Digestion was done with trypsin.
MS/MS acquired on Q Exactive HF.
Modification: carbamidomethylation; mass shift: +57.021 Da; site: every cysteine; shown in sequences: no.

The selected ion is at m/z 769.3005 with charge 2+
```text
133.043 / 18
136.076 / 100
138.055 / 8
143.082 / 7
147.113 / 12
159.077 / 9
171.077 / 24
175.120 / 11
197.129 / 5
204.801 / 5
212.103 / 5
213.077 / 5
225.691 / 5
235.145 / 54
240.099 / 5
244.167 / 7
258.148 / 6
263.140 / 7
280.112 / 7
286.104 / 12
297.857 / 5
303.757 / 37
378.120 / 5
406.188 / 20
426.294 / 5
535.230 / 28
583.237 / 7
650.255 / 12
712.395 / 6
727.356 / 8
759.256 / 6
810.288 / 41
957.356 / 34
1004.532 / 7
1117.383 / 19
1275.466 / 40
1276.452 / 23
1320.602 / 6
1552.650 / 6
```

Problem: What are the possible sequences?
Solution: VYGTCFCDEACR
Estimated confidence: almost certain

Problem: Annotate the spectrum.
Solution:
136.076 → Y immonium
235.145 → a2
810.288 → y6
1275.466 → y10
957.356 → y7
535.230 → y4
406.188 → y3
1117.383 → y8
133.043 → C(cam) immonium
650.255 → y5
175.120 → y1
159.077 → internal-GT
263.140 → b2

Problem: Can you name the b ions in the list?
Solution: b2.